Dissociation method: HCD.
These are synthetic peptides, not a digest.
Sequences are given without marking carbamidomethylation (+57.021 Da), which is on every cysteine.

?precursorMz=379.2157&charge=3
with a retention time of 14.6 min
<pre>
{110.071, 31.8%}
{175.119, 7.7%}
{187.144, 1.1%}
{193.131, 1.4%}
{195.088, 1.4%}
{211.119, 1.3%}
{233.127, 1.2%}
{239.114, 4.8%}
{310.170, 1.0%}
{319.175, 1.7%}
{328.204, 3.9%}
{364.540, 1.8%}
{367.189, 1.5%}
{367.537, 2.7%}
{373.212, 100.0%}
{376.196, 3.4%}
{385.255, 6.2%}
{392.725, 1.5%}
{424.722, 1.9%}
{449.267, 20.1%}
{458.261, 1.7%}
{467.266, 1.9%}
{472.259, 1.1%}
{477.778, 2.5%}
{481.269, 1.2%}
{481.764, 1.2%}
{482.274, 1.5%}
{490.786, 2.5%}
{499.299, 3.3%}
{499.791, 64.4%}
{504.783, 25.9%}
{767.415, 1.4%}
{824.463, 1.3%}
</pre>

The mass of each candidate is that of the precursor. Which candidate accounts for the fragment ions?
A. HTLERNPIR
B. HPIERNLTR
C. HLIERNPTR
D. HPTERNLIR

Answer A: HTLERNPIR. Matched b and y ions stand at 13 for A, 3 for B, 4 for C and 4 for D.

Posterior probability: 99%
Explained peaks:
y(1) 175.119
y(3) 385.255
y(3)++ 193.131
y(4) 499.299
y(5)++ 328.204
y(6)++ 392.725
y(7)++ 449.267
y(8)++ 499.791
b(2) 239.114
b(5)++ 319.175
b(6)++ 376.196
b(7)++ 424.722
b(8)++ 481.269
y(4)-NH3 482.274
y(6)-NH3 767.415
y(8)-H2O++ 490.786
b(5)-H2O++ 310.170
b(6)-H2O++ 367.189
b(8)-H2O++ 472.259
a(2) 211.119
parent-H2O+++ 373.212
imm H 110.071